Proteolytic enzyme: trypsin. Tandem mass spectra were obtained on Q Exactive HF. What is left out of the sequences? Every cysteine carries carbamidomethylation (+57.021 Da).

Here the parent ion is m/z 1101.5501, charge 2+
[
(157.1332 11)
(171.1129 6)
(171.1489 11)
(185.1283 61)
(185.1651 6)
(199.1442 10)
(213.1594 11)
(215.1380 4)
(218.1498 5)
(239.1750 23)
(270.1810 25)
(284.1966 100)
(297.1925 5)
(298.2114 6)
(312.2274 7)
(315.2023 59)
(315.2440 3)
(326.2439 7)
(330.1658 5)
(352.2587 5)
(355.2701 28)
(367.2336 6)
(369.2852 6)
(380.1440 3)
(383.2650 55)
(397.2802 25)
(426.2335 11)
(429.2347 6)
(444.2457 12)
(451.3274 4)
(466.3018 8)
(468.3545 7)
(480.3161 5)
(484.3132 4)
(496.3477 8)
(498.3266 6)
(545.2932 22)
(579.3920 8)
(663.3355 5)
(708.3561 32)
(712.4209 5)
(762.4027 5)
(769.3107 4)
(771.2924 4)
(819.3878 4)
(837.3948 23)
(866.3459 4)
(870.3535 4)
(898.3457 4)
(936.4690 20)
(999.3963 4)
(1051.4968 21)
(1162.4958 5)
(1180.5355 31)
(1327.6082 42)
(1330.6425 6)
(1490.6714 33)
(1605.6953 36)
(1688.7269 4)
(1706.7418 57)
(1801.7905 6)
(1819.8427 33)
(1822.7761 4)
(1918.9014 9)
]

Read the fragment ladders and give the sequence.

In neutral form, the 2+ precursor at m/z 1101.5501 has a mass of 2201.086 Da.

Reading from the C-terminal end, the y series starts at water plus a proton (19.018):
y2 218.1498: +199.1320 = maybe A + K; order not shown
y3 315.2023: +97.0525 = P
y4 444.2457: +129.0434 = E
y5 545.2932: +101.0475 = T
y6 708.3561: +163.0629 = Y
y7 837.3948: +129.0387 = E
y8 936.4690: +99.0742 = V
y9 1051.4968: +115.0278 = D
y10 1180.5355: +129.0387 = E
y11 1327.6082: +147.0727 = F
y12 1490.6714: +163.0632 = Y
y13 1605.6953: +115.0239 = D
y14 1706.7418: +101.0465 = T
y15 1819.8427: +113.1009 = L/I
y16 1918.9014: +99.0587 = V
From the final y ion to the whole peptide (MH+): 283.19 = a gap, left open

b series (read from the N-terminus; start 1.007, a proton):
b2 185.1283: +184.1210 = maybe A + L/I; order not shown
b3 284.1966: +99.0683 = V
b4 383.2650: +99.0684 = V
b5 496.3477: +113.0827 = L/I
b7 712.4209: +216.0732 = maybe D + T, or E + S; order not shown

From these steps alone: {184.1210}VVLTDYFEDVEYTEP{199.1320}. Each L may be isoleucine.

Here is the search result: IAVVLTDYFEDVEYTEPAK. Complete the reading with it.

IA accounts for the 184.1210 gap (calc. 184.121).
AK accounts for the 199.1320 gap (calc. 199.132).
Calculated mass 2201.078 Da; observed 2201.086 Da.

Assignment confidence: very strong, 99%
Ions assigned:
157.1332	a2
171.1129	internal-AV
171.1489	internal-VV-28
185.1283	b2
185.1651	internal-VL-28
199.1442	internal-VV
213.1594	internal-VL
215.1380	internal-LT
218.1498	y2
270.1810	internal-AVV
284.1966	b3
297.1925	y3-18
312.2274	internal-VVL
315.2023	y3
330.1658	internal-LTD
355.2701	a4
380.1440	internal-TDY
383.2650	b4
426.2335	y4-18
429.2347	internal-VLTD
444.2457	y4
468.3545	a5
496.3477	b5
545.2932	y5
579.3920	b6-18
708.3561	y6
712.4209	b7
819.3878	y7-18
837.3948	y7
936.4690	y8
1051.4968	y9
1180.5355	y10
1327.6082	y11
1490.6714	y12
1605.6953	y13
1688.7269	y14-18
1706.7418	y14
1819.8427	y15
1918.9014	y16